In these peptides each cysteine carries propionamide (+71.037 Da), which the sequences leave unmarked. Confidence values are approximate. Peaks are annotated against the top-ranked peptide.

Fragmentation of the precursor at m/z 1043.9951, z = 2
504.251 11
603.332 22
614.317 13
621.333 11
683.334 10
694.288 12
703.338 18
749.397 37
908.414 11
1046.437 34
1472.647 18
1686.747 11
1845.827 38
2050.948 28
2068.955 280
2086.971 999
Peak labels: 694.288 is y6 | 1845.827 is y17 | 621.333 is b5 | 749.397 is b7 +GA | 603.332 is b5-H2O | 2086.971 is parent
Best candidate: QLHLEGASLELSDDDTESK
Conf.: uncertain, 60%
Other candidates: anything else [uncertain, 40%]

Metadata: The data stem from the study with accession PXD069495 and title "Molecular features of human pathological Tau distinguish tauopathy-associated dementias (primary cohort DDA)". Sample origin: Homo sapiens. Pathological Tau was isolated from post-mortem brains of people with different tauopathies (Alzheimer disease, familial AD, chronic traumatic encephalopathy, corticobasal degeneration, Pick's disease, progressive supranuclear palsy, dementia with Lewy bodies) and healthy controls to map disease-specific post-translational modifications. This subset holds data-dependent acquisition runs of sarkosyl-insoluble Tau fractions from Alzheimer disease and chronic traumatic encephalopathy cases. The sample: material: cerebral cortex; clinical group: chronic traumatic encephalopathy; extract: sarkosyl-insoluble fraction. The peptides come from proteins digested with trypsin. Measurements were performed with timsTOF Pro as the instrument.